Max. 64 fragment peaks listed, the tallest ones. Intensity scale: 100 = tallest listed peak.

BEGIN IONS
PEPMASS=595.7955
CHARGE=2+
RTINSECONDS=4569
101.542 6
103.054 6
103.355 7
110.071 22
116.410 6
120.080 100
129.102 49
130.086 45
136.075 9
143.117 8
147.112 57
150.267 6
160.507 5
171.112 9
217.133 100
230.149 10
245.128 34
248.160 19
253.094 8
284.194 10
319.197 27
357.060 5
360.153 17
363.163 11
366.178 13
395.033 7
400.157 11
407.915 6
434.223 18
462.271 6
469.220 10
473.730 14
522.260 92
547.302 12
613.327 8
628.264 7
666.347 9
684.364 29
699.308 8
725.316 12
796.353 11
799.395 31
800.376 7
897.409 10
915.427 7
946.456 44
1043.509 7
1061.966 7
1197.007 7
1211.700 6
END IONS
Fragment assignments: 147.112 [y(1)], 248.160 [y(2)], 319.197 [y(3)], 434.223 [y(4)], 547.302 [y(5)], 684.364 [y(6)], 799.395 [y(7)], 946.456 [y(8)], 473.730 [y(8) 2+], 1043.509 [y(9)], 522.260 [y(9) 2+], 245.128 [b(2)], 129.102 [y(1)-H2O], 130.086 [y(1)-NH3], 230.149 [y(2)-H2O], 666.347 [y(6)-H2O], 217.133 [a(2)], 253.094 [int DH], 360.153 [int PFD], 366.178 [int DHL], 400.157 [int FDH], 110.071 [immonium H], 120.080 [immonium F]
Sequences that fit:
#1 FPFDHLDATK | confident
Modified residues: none
Elemental formula: C56H79N13O16
Mass error: -0.3 ppm
Explained intensity: 79%

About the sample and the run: Proteolysis was carried out with trypsin. Fragment spectra were generated by HCD and measured on Q Exactive.